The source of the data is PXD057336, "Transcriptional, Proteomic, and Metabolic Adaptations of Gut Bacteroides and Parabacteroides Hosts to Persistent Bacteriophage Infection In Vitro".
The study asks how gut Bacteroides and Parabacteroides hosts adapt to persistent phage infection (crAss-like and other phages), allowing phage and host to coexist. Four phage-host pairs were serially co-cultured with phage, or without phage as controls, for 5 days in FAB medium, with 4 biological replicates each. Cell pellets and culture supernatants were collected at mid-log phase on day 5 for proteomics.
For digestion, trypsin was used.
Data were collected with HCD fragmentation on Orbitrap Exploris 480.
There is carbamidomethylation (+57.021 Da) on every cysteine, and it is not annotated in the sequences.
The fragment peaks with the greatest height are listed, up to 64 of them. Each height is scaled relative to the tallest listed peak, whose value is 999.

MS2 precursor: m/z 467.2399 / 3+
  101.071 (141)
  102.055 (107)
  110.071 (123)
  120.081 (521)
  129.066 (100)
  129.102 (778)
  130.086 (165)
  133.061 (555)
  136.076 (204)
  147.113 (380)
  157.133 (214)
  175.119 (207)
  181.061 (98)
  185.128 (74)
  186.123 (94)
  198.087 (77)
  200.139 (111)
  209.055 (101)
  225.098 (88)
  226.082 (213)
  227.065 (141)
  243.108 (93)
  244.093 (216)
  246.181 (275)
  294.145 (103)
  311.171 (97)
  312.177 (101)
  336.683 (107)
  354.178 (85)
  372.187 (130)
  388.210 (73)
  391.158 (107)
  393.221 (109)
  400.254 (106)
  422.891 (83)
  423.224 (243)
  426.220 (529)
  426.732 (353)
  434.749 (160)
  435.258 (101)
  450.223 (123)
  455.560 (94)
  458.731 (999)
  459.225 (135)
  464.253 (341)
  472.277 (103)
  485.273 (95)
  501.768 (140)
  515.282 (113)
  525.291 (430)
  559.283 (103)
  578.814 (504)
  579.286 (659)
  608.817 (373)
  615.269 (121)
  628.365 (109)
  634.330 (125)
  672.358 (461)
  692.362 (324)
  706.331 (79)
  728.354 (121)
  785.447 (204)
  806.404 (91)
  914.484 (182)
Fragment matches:
m/z 426.220: y(3)
m/z 120.081: Imm-F
m/z 578.814: y(10)^2+
m/z 672.358: y(5)
m/z 525.291: y(4)
m/z 244.093: b(2)
m/z 226.082: b(2)-H2O
m/z 175.119: y(1)
m/z 785.447: y(6)
m/z 914.484: y(7)
m/z 101.071: Imm-Q
m/z 227.065: b(2)-NH3
m/z 372.187: int(GGKE)
m/z 634.330: y(11)-NH3^2+
m/z 110.071: Imm-H
m/z 615.269: b(6)
m/z 728.354: b(7)
m/z 393.221: y(6)^2+
m/z 102.055: Imm-E
m/z 336.683: y(5)^2+
m/z 312.177: y(2)
m/z 243.108: int(QGG)
First choice: DQGGKEIFVNHR
Posterior probability: 0.99
Modifications: none | Molecular formula: C60H94N20O19 | Explained intensity: 36% | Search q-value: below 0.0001 | Neutral mass: 1398.698 Da | Residues whose order the peaks leave open: D1-Q2, G3-K5